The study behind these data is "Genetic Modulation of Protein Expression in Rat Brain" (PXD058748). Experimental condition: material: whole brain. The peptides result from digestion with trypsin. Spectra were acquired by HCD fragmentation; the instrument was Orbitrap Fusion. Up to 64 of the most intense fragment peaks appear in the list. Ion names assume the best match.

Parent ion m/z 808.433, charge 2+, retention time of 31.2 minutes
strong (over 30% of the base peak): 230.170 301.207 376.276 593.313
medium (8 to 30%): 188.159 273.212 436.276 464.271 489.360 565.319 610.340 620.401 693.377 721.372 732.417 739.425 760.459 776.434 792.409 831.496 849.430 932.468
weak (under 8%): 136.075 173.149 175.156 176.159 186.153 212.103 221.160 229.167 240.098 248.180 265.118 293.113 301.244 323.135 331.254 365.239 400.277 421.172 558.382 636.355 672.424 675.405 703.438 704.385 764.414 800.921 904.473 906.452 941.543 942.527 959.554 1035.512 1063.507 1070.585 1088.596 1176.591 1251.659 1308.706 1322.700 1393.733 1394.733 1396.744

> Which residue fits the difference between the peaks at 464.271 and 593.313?
It works out to 129.042, which fits glutamate (E) (residue mass 129.043).

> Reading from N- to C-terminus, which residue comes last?
Residue: lysine (K).

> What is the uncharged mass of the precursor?
In daltons, 1614.851, from (m/z − 1.00728) × 2.

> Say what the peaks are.
tag ion	230.17
b1+	301.21
b3+	593.31
y1+	376.28
a1+	273.21
b4+	721.37
prec-CH4SO++	776.43
b2+	464.27
b6+	849.43
a2+	436.28
a3+	565.32
y5-CH4SO+	760.46
y2+	489.36
b7-CH4SO+	932.47
b5+	792.41
a4+	693.38
y3+	620.40
y6-CH4SO+	831.50
b8-CH4SO+	1063.51
a5+	764.41
y4-CH4SO+	703.44
immonium Y	136.08
y7-CH4SO+	959.55
internal YE	293.11
y9-CH4SO+	1251.66
y8-CH4SO+	1088.60
b9-CH4SO+	1176.59
internal YE-CO	265.12
internal YEQ	421.17

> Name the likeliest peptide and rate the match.
[TMT6plex]-AYEQAGM[Oxidation]MLK[TMT6plex] 98%

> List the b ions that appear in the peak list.
b1, b2, b3, b4, b5 and b6.